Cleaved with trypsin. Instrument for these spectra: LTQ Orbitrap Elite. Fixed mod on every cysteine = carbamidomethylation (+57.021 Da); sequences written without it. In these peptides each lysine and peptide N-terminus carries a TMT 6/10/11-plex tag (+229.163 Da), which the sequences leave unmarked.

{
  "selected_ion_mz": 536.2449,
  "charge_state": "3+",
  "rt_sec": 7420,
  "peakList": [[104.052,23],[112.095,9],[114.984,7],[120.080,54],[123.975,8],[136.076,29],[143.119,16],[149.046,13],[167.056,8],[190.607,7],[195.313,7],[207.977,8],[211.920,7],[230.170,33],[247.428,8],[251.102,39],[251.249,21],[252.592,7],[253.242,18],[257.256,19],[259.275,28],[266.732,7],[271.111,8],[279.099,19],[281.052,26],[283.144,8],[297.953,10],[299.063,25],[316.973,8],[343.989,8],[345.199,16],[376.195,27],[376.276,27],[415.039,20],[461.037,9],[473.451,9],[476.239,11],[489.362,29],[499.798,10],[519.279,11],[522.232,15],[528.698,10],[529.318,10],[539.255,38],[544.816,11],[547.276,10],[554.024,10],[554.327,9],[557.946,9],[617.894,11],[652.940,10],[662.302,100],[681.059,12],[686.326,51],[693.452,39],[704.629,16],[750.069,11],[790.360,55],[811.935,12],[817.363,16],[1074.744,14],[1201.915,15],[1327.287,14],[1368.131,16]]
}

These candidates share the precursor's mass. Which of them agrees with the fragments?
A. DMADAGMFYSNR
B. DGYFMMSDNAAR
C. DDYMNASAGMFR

Select A (DMADAGMFYSNR). Matched b and y ions stand at 9 for A, 1 for B and 1 for C.

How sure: near certain
Peak identities: 104.052 immonium M, 120.080 immonium F, 136.076 immonium Y, 230.170 intact tag, 345.199 b1, 376.195 y3, 476.239 b2, 519.279 a3, 522.232 y4-NH3, 539.255 y4, 547.276 b3, 662.302 b4, 686.326 y5, 790.360 b6, 817.363 y6